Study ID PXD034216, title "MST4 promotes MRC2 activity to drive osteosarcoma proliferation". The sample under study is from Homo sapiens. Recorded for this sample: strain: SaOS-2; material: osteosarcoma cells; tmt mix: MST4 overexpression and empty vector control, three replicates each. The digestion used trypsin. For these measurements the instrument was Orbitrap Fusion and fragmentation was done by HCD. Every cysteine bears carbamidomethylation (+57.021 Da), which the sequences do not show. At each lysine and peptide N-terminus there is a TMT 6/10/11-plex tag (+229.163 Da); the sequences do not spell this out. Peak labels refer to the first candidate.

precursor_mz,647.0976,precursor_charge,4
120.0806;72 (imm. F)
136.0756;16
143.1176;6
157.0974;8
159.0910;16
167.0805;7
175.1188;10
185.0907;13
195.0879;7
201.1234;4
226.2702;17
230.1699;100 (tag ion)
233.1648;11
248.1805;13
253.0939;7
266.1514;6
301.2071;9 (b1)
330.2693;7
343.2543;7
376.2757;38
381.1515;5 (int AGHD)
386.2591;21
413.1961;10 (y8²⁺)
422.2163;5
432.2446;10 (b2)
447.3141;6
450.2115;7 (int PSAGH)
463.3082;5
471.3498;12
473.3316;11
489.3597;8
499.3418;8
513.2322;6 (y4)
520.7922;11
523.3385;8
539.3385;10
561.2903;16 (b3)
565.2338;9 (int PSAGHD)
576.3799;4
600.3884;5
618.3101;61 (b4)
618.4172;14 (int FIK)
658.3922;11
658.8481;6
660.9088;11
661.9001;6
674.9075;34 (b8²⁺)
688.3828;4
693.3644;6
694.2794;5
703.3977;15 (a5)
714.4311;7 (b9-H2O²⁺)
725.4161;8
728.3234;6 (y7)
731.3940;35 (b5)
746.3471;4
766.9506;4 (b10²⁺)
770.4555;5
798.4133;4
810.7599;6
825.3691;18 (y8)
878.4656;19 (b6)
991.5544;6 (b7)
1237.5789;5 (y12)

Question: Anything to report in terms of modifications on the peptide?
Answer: None.

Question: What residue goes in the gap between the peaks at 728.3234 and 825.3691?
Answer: The match is proline (P): gap 97.0457, residue mass 97.0528.

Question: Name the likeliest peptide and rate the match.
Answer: AMEGIFIKPSVEPSAGHDEL [high, 99%]

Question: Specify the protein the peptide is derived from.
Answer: Stromal cell-derived factor 2-like protein 1 (SDF2L1, Q9HCN8), residues 202 to 221.

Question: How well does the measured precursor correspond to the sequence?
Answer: With a calculated m/z of 647.0976, the error comes to 0.0 ppm.

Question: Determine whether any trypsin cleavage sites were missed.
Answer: Missed cleavages: none.